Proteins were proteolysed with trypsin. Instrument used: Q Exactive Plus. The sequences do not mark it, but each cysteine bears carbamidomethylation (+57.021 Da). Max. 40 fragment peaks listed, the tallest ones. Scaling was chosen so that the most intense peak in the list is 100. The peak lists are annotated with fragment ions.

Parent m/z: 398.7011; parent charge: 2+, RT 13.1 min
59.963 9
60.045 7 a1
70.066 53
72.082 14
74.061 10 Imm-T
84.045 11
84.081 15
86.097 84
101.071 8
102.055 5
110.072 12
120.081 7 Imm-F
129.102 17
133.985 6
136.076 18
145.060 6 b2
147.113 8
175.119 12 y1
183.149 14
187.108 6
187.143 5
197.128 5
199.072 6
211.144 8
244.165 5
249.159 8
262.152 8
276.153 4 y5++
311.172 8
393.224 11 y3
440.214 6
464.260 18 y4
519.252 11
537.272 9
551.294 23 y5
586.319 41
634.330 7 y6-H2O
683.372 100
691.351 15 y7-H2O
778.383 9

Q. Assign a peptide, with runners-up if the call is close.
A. SGTSAAFR - secure, 99%

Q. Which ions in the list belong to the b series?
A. b2.

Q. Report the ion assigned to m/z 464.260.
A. m/z 464.260 is assigned as y4, that is, the last 4 residues (AAFR), charge 1+.

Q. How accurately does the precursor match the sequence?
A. The m/z calculates to 398.7010, so the error is +0.2 ppm.